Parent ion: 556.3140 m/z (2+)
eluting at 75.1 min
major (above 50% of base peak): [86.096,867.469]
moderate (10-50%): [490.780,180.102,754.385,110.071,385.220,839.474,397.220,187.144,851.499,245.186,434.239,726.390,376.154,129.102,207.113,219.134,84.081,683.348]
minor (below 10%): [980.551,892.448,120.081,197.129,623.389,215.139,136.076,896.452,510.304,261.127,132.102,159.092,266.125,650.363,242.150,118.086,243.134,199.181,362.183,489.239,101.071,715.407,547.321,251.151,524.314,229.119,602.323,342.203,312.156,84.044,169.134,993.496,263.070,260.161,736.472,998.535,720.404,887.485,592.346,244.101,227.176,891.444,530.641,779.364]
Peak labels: y1 (132.102) | y2 (260.161) | y3 (397.220) | y4 (510.304) | y5 (623.389) | y6 (736.472) | y7 (851.499) | y8 (998.535) | b2 (261.127) | b3 (376.154) | b4 (489.239) | b5 (602.323) | b6 (715.407) | y2-H2O (242.150) | y2-NH3 (243.134) | b2-CH4SO (197.129) | b3-CH4SO (312.156) | precursor-CH4SO++ (524.314) | int(DLL) (342.203) | imm. Q-NH3 (84.044) | imm. L/I (86.096) | imm. Q (101.071) | imm. H (110.071)
Candidate: LM(ox)DLLIHQL
ID confidence: confident
Bond coverage: 8 of 8 | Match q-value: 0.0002 | Protein match: S phase cyclin A-associated protein in the endoplasmic reticulum (SCAPER, Q9BY12) | Location: 1017-1025 | Neutral mass: 1110.613 Da | Residues the ladder does not order: none
Probable co-eluting peptide: RLDPSGGALLL (2+, m/z 556.33): y2 (245.186) | b3 (385.220) | b7 (683.348) | b8 (754.385) | b9 (867.469) | b10 (980.551)

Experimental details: Source organism: Homo sapiens. Sample conditions: run type: fraction series; strain: SK-N-MC expressing HLA-A*02:01; material: cells; health: Ewing sarcoma; treatment: interferon gamma; dose: 100 IU/mL; time: 24 h; extract: HLA class I peptides (bb7.2 immunoprecipitation); fraction: 5. Keep in mind that nobody digested this sample with a protease before measuring it. The fragmentation method was HCD, and the measurements were made on Orbitrap Fusion.